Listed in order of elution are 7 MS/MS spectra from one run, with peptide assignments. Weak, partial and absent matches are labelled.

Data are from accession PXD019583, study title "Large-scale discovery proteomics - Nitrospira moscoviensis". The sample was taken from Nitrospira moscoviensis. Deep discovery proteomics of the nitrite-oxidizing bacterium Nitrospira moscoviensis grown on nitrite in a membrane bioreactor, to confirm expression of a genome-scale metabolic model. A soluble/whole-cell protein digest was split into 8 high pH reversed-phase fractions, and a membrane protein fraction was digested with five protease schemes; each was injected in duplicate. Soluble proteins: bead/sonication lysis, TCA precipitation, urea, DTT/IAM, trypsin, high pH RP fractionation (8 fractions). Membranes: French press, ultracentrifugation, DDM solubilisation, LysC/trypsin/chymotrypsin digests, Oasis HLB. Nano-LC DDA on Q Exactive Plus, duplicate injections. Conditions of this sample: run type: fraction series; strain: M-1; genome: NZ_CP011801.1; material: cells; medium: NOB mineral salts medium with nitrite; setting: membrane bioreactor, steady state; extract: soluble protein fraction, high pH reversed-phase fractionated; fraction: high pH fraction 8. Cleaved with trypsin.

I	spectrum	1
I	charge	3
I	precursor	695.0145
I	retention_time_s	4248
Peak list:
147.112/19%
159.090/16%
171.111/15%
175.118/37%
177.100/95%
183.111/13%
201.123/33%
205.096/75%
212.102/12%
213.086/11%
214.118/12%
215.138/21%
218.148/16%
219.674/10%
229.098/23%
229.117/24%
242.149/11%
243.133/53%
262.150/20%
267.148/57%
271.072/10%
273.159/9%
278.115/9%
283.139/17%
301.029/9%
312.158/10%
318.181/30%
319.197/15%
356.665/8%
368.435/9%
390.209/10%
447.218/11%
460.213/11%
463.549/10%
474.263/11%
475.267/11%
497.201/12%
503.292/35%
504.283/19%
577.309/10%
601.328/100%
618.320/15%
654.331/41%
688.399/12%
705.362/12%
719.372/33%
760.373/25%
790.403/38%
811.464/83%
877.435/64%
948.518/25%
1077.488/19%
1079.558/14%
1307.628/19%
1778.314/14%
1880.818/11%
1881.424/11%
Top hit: GFLEVETPMMHPIPGGATAK
Estimated confidence: almost certain
PTMs: none
Peaks accounted for: [(147.11, "y1"), (177.10, "a2"), (201.12, "y2-NH3"), (205.10, "b2"), (212.10, "int. PGG"), (215.14, "int. LE-CO"), (218.15, "y2"), (229.10, "int. PM"), (229.12, "int. EV"), (243.13, "int. LE"), (283.14, "int. PGGA"), (318.18, "b3"), (319.20, "y3"), (447.22, "b4"), (497.20, "int. PMMH"), (601.33, "y7"), (654.33, "y13(2+)"), (760.37, "y15-H2O(2+)"), (811.46, "y9"), (948.52, "y10"), (1079.56, "y11")]

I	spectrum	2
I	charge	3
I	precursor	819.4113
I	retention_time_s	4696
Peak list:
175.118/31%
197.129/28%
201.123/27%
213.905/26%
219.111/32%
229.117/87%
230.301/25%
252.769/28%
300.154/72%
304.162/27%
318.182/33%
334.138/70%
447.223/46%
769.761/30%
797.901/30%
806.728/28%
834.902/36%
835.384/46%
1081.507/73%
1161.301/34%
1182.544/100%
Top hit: IDAFVAAVGTGGTITGC(+57.02)GEVFKER at M+1
Estimated confidence: highly likely
PTMs: carbamidomethylation on C17
Peaks accounted for: [(175.12, "y1"), (201.12, "a2"), (219.11, "int. AF"), (229.12, "b2"), (300.15, "b3"), (304.16, "y2"), (318.18, "int. AFV"), (334.14, "int. DAF"), (447.22, "b4"), (834.90, "y16(2+)"), (1081.51, "y9"), (1182.54, "y10")]

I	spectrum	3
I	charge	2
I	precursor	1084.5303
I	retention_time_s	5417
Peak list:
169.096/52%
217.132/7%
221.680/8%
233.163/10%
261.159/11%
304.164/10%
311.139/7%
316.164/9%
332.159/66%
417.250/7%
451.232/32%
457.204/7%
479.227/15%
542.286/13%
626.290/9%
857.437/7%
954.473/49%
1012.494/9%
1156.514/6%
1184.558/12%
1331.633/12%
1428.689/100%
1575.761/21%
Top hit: FLPAYFPFTEPSVEMHVR at M+1
Estimated confidence: highly likely
PTMs: none
Peaks accounted for: [(169.10, "int. PA"), (233.16, "a2"), (261.16, "b2"), (311.14, "int. YF"), (332.16, "int. PAY"), (479.23, "int. PAYF"), (542.29, "y4"), (857.44, "y7"), (954.47, "y8"), (1184.56, "y10"), (1331.63, "y11"), (1428.69, "y12"), (1575.76, "y13")]

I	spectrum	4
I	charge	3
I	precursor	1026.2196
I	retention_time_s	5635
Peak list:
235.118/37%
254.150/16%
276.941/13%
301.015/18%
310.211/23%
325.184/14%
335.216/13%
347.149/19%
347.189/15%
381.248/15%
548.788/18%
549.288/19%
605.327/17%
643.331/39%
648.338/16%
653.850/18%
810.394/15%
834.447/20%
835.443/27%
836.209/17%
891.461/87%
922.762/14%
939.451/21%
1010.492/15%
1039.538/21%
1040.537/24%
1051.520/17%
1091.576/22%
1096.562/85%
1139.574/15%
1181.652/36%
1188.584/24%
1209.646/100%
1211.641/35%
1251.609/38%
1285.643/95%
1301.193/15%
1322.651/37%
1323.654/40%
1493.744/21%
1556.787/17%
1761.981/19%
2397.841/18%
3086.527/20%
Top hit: RPEEAETLLGLPVLASIPHLQTAYQAEK at M+2
Estimated confidence: highly likely
PTMs: none
Peaks accounted for: [(235.12, "int. PH"), (310.21, "int. LPV"), (347.19, "y3"), (381.25, "int. LGLP"), (548.79, "b10(2+)"), (549.29, "b10(2+) 13C"), (605.33, "b11(2+)"), (643.33, "y11(2+)"), (648.34, "int. PHLQTA"), (653.85, "b12(2+)"), (810.39, "y7"), (835.44, "y15(2+)"), (1039.54, "b9"), (1040.54, "b9 13C"), (1051.52, "y9"), (1096.56, "b10"), (1181.65, "a11"), (1188.58, "y10"), (1209.65, "b11"), (1285.64, "y11"), (1556.79, "y14")]

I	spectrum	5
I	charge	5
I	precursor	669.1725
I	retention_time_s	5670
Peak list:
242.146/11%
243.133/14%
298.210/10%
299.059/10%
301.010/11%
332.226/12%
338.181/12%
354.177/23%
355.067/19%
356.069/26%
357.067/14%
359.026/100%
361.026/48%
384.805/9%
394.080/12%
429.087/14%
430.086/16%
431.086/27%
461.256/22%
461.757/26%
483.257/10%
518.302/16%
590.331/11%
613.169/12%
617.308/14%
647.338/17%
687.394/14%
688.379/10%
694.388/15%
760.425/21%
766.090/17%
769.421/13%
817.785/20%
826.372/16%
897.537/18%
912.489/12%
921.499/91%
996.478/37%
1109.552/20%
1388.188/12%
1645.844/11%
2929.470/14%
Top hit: LEYGALLLATGASPIRLDVPGAQLPHVHYLR at M+1
Estimated confidence: about even
Peaks accounted for: [(243.13, "b2"), (298.21, "int. ALL"), (354.18, "int. PGAQ"), (461.26, "y7(2+)"), (461.76, "y7(2+) 13C"), (647.34, "b6"), (687.39, "y5"), (694.39, "y12(2+)"), (760.43, "b7"), (766.09, "y21(3+)"), (921.50, "y7")]

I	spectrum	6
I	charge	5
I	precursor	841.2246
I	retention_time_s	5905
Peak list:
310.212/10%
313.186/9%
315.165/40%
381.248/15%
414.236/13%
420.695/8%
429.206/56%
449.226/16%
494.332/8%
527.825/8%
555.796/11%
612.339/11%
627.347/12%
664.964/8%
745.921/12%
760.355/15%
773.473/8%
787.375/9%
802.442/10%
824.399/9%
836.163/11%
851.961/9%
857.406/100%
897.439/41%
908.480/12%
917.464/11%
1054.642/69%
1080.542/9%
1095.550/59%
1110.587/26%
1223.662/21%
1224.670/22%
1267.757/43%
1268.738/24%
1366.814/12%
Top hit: IAVQEANRLDIPVIAIVDSNC(+57.02)DPDHITYPIPGNDDAIR at M+2
Estimated confidence: about even
Peaks accounted for: [(310.21, "int. IPV"), (381.25, "int. PVIA"), (420.70, "y8-NH3(2+)"), (429.21, "y8(2+)"), (494.33, "int. PVIAI"), (555.80, "b10(2+)"), (760.36, "y7"), (857.41, "y8"), (897.44, "y16(2+)"), (1110.59, "b10"), (1223.66, "b11"), (1224.67, "b11 13C")]

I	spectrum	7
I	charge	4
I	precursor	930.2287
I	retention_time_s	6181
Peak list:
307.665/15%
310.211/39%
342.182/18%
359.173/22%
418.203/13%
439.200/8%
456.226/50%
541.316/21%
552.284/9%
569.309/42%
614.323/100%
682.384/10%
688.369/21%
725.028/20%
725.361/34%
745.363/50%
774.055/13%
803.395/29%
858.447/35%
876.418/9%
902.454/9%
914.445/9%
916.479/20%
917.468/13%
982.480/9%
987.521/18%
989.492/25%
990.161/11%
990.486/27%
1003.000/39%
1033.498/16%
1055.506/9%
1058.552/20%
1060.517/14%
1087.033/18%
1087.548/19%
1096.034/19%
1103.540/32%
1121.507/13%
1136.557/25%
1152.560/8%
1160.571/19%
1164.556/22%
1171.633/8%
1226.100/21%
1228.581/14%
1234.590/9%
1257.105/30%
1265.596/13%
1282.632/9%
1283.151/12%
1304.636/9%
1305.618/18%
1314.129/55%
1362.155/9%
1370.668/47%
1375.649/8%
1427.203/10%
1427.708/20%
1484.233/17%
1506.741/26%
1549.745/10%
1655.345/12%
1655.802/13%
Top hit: VLPVPLMNIINGGAHADNRLDLQEFMIMPVGADR at M+1
Estimated confidence: almost certain
PTMs: none
Peaks accounted for: [(307.67, "y6(2+)"), (310.21, "b3"), (342.18, "int. PLM"), (359.17, "int. LMN"), (418.20, "y4"), (456.23, "int. PLMN"), (569.31, "int. PLMNI"), (614.32, "y6"), (745.36, "y7"), (858.45, "y8"), (876.42, "y24(3+)"), (989.49, "y9"), (1003.00, "y17(2+)"), (1033.50, "y28(3+)"), (1060.52, "y18(2+)"), (1087.03, "y19-H2O(2+)"), (1096.03, "y19(2+)"), (1103.54, "y30(3+)"), (1136.56, "y10"), (1164.56, "y20(2+)"), (1228.58, "y22(2+)"), (1257.11, "y23(2+)"), (1265.60, "y11"), (1305.62, "y24-NH3(2+)"), (1314.13, "y24(2+)"), (1362.16, "y25-NH3(2+)"), (1370.67, "y25(2+)"), (1375.65, "y12-H2O"), (1427.20, "y26(2+)"), (1427.71, "y26(2+) 13C"), (1484.23, "y27(2+)"), (1506.74, "y13"), (1549.75, "y28(2+)")]